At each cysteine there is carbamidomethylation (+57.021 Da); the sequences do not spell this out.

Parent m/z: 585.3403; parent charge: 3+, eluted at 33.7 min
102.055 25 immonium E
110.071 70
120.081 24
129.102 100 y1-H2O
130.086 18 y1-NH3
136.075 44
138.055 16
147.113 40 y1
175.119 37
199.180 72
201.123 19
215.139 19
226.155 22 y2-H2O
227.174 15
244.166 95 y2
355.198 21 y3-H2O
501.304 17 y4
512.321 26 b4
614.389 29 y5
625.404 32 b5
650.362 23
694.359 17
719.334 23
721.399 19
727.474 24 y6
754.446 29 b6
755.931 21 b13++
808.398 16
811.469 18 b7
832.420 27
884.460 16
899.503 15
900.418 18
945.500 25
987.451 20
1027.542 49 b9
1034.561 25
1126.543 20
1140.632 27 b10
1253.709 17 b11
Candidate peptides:
  IRELLEGSELIKQ[Deamidated]PK (95%)
Modifications: deamidation on Q13; Molecular formula: C78H136N20O25; Calculated mass: 1752.9986 Da; Explained intensity: 51%; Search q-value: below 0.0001; Precursor neutral mass: 1752.999 Da; Residues the ladder does not order: I1-L4, S8-E9, K12-Q13

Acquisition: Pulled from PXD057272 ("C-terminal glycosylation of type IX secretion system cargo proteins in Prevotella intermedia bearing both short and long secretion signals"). This one is from Prevotella intermedia ATCC 25611 = DSM 20706. Recorded for this sample: strain: ATCC 25611; medium: brain-heart infusion and tryptic soy broth with hemin, vitamin K and cysteine; time: 24 h growth. The protease used was trypsin. Spectrometer: Orbitrap Fusion Lumos.